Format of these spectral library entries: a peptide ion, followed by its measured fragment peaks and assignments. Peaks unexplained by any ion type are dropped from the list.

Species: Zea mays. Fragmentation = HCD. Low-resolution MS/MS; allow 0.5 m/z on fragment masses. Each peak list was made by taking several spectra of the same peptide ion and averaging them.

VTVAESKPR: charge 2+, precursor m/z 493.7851
173.10 49 a2
175.13 5 y1
183.10 23 b2-18
201.05 36 b2
244.19 3 y4^2
254.18 2 y2-18
255.02 5 y2-17
272.13 18 y2 or a3
282.13 22 b3-18
299.82 12 y5-18^2
308.68 4 y5^2
344.22 29 y6^2
371.14 2 b4
383.09 3 y3-17
393.79 35 y7^2
400.23 7 y3
444.29 27 y8^2
470.17 2 y4-17
484.92 5 precursor-18^2
487.25 39 y4
488.31 8 y4+i
598.26 3 y5-18
616.29 44 y5
617.31 11 y5+i
669.32 2 y6-18
670.27 4 y6-17
687.33 100 y6
688.28 33 y6+i
769.37 3 y7-17
770.30 1 y7-17+i
786.38 63 y7
787.34 24 y7+i
887.44 21 y8
888.38 8 y8+i
Conf.: very strong, 99%

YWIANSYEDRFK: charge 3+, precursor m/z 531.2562
136.04 100 imm. Y
147.13 7 y1
159.13 25 imm. W
322.22 47 a2
350.23 25 b2
429.42 5 y6^2
450.35 18 y3
472.82 10 y7^2
565.44 50 y4 or y9^2
622.04 38 y10^2
676.44 7 y5-18
694.46 32 y5
695.45 7 y5+i
857.50 26 y6
858.49 8 y6+i
926.53 5 y7-18
944.54 32 y7
945.53 10 y7+i
1041.56 8 y8-17
1058.53 30 y8
1059.57 9 y8+i
1111.63 4 y9-18
1112.59 10 y9-17
1129.60 37 y9
1130.61 13 y9+i
Conf.: very strong, 99%

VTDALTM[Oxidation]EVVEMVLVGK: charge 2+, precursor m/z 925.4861
129.28 84 y1-18
147.19 25 y1
173.16 25 a2
187.25 32 y2-17
201.23 45 b2
204.19 100 y2
288.21 98 a3
298.22 55 b3-18
303.30 62 y3
316.29 78 b3
359.26 28 a4
387.23 63 b4
416.41 71 y4
417.31 22 y4+i
482.31 23 b5-18
515.43 30 y5
646.45 37 y6
775.61 56 y7
776.53 22 y7+i
874.64 69 y8
875.56 24 y8+i
877.51 31 b8
973.65 55 y9
974.71 22 y9+i
976.63 21 b9
1102.70 55 y10
1103.77 24 y10+i
1249.82 33 y11
1350.76 67 y12
1351.85 22 y12+i
Conf.: very strong, 99%

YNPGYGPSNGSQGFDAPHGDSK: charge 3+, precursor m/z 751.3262
147.20 35 y1
175.22 25 y3^2
234.23 35 y2
261.14 18 b2-17
278.17 48 b2
356.44 17 y7^2
375.30 19 b3
406.31 27 y4
487.33 16 y9^2
543.42 29 y5
640.41 62 y6
659.21 37 y20^3
711.44 62 y7
826.45 34 y8
829.65 28 y17^2
910.87 20 y18^2
973.47 18 y9
988.20 100 y20^2
1030.55 40 y10
Conf.: very strong, 99%

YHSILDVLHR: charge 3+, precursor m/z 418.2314
136.02 42 imm. Y
158.09 12 y1-17
251.17 17 b4^2
273.19 23 a2
295.23 16 y2-17
301.20 100 b2
312.23 84 y2
320.22 8 y5^2
370.25 28 b3-18
388.22 34 b3
408.30 9 y3-17
425.31 96 y3
426.29 16 y3+i
473.31 6 a4
483.30 24 b4-18
484.28 8 b4-18+i
501.33 12 b4
524.42 50 y4
614.41 7 b5
621.41 2 y5-18
622.45 7 y5-17
639.46 52 y5
729.46 21 b6
730.46 4 b6+i
752.56 41 y6
753.52 10 y6+i
828.57 3 b7
952.67 5 y8
Conf.: very strong, 99%